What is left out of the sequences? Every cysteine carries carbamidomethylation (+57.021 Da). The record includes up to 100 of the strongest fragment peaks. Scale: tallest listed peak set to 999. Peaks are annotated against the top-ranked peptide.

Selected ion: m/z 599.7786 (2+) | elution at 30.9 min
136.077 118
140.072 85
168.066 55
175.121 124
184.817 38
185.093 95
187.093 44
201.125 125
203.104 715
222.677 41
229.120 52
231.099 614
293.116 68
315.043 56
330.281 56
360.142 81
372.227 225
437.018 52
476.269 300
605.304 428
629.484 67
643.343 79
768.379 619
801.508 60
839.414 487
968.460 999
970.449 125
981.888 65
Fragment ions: y1+ = 175.121; y4+ = 476.269; y6+ = 768.379; y7+ = 839.414; y8+ = 968.460; b2+ = 231.099; b3+ = 360.142; a2+ = 203.104; int(YE) = 293.116; Imm-Y = 136.077
Ranking: {"TQ(+0.98)EAYEMAVR": 0.99}
Modified residues: deamidation on Q2
Cleavages seen: 5 of 9
From protein: Pseudouridylate synthase TRUB2, mitochondrial (TRUB2, O95900)
Taxon: Homo sapiens
Observed mass: 1197.543 Da

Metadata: The material is from Homo sapiens. Protease for the digest: trypsin. Fragmentation mode: HCD.